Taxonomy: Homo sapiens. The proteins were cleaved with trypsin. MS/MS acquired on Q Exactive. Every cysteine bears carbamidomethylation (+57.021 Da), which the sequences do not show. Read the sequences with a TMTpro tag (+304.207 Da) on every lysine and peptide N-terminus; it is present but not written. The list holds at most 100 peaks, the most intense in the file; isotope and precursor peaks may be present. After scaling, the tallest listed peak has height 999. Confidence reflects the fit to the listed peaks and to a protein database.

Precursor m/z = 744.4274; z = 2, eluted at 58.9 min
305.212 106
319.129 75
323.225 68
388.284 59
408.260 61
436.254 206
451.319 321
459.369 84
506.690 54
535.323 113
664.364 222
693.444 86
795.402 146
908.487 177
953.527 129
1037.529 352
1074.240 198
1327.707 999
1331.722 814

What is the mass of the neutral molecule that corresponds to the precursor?
Using (m/z − 1.00728) × 2, the mass is 1486.840 Da.

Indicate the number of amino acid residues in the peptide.
7 amino acid residues.

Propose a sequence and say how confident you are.
MVEMLEK, 99%

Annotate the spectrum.
305.21 cleaved tag, 408.26 a1, 436.25 b1, 451.32 y1, 535.32 b2, 664.36 b3, 693.44 y3, 795.40 b4, 908.49 b5, 953.53 y5, 1037.53 b6

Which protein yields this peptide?
p21-activated protein kinase-interacting protein 1 (PAK1IP1, Q9NWT1), residues 375 to 381.

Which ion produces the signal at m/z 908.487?
The peak at m/z 908.487 comes from b5, that is, the first 5 residues (MVEML), charge 1+.

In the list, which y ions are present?
y1, y3 and y5.

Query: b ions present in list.
b1, b2, b3, b4, b5 and b6.